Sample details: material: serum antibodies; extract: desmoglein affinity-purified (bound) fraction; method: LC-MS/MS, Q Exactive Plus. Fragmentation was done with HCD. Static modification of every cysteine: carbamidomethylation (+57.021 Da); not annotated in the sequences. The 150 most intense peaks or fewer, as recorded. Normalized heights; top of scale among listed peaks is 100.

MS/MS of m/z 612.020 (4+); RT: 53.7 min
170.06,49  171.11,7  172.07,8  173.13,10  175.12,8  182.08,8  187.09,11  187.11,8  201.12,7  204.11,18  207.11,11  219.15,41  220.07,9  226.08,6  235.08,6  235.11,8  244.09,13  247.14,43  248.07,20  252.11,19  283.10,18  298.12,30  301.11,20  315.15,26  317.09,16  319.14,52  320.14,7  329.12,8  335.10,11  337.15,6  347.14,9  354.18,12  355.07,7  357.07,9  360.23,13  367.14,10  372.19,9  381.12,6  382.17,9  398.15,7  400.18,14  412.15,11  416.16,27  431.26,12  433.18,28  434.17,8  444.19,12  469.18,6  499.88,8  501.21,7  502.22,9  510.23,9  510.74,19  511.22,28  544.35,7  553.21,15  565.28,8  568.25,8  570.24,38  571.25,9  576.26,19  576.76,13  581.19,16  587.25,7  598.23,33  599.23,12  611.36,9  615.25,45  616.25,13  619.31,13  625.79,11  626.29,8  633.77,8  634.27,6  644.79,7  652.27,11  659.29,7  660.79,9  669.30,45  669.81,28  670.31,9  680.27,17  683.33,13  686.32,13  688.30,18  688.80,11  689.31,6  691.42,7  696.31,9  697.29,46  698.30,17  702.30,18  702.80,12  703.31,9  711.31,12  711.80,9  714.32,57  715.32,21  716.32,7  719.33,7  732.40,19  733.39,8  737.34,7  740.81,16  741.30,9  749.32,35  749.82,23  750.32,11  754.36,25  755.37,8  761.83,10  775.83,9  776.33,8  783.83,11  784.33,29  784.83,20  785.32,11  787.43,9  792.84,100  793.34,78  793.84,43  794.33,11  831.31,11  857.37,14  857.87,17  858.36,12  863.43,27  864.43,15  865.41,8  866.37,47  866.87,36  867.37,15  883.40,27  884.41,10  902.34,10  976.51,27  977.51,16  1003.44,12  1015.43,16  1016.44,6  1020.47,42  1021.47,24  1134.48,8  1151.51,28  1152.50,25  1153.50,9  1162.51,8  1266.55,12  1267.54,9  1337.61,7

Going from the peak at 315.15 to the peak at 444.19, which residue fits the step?
Spacing 129.04 -> glutamate (E), residue mass 129.04.

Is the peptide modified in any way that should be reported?
No, nothing to report.

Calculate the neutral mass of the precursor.
2444.051 Da, which is the difference m/z − 1.00728 multiplied by 4.

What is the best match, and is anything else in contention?
1) WQEGNVFSCSVMHEALHNHY, probability 0.99

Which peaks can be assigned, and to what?
172.07 [int(GN)], 182.08 [y1], 187.11 [int(SV)], 207.11 [int(FS-28)], 219.15 [int(VF-28)], 220.07 [int(SC-28)], 235.11 [int(FS)], 247.14 [int(VF)], 248.07 [int(SC)], 252.11 [int(HN)], 298.12 [b2-17], 315.15 [b2], 317.09 [int(SCS-18)], 319.14 [y2], 320.14 [y2 13C], 335.10 [int(SCS)], 347.14 [int(CSV)], 398.15 [int(MHE)], 400.18 [int(EGNV)], 416.16 [y3-17], 433.18 [y3], 434.17 [int(SCSV)], 444.19 [b3], 499.88 [y12^3], 501.21 [b4], 502.22 [y8-17^2], 510.74 [y8^2], 553.21 [y4-17], 570.24 [y4], 571.25 [y4 13C], 576.26 [y9^2], 576.76 [y9^2 13C], 587.25 [a5], 598.23 [b5-17], 599.23 [b5-17 13C], 615.25 [b5], 616.25 [b5 13C], 625.79 [y10^2], 626.29 [y10^2 13C], 660.79 [y11-17^2], 669.30 [y11^2], 669.81 [y11^2 13C], 670.31 [y11^2 13C2], 683.33 [y5], 686.32 [a6], 696.31 [b6-18], 697.29 [b6-17], 698.30 [b6-17 13C], 714.32 [b6], 715.32 [b6 13C], 716.32 [b6 13C2], 737.34 [y6-17], 740.81 [y12-17^2], 741.30 [y12-17^2 13C], 749.32 [y12^2], 749.82 [y12^2 13C], 750.32 [y12^2 13C2], 754.36 [y6], 755.37 [y6 13C], 783.83 [y13-18^2], 784.33 [y13-17^2], 784.83 [y13-17^2 13C], 792.84 [y13^2], 793.34 [y13^2 13C], 793.84 [y13^2 13C2], 857.37 [y14-18^2], 857.87 [y14-17^2], 866.37 [y14^2], 866.87 [y14^2 13C], 867.37 [y14^2 13C2], 883.40 [y7], 884.41 [y7 13C], 1003.44 [y8-17], 1020.47 [y8], 1021.47 [y8 13C], 1134.48 [y9-17], 1151.51 [y9], 1152.50 [y9 13C], 1153.50 [y9 13C2], 1337.61 [y11]

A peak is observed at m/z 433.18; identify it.
Ion y3 is the peak at m/z 433.18: the last 3 residues (NHY), charge 1+.